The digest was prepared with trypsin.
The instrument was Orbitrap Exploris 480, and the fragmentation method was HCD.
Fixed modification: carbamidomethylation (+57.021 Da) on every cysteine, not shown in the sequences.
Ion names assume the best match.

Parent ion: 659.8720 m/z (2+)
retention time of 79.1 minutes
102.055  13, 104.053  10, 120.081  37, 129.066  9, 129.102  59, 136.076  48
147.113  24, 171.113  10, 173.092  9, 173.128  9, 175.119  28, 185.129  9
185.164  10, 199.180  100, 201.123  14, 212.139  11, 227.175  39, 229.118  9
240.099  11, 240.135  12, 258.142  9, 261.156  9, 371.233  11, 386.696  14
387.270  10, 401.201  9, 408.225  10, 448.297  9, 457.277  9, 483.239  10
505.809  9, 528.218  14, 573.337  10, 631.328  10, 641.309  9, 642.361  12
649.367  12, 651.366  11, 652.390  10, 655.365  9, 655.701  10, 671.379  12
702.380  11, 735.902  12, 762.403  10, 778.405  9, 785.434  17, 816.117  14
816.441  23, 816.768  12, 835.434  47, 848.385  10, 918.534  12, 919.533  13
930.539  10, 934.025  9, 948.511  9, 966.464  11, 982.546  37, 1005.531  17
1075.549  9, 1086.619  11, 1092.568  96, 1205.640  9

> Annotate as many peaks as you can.
y1 +K = 147.113, y3 +NF = 408.225, y5 +LQ = 649.367, y6 +E = 778.405, y7 +G = 835.434, y8 +L = 948.511, y9 +G = 1005.531, y10 +S = 1092.568, y11 +I = 1205.640, b2 +II = 227.175, b4 +SG = 371.233, y1-18 = 129.102, y10-17 = 1075.549, a2 = 199.180, parent-17^2 = 651.366, int. ISG-18 = 240.135, int. ISG = 258.142, immonium E = 102.055, immonium F = 120.081

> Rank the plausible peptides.
IISGLGELQNFK
ID confidence: 99%

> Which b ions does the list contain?
b2 and b4.

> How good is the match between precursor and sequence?
Error +0.1 ppm vs. calculated m/z 659.8719.

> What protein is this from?
TonB dependent receptor (BILFYP9_00767, A0A6N2RSA9, Bacteroides intestinalis), residues 316 to 327 (other genes whose proteins hold it: 1).

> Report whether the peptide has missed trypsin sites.
None.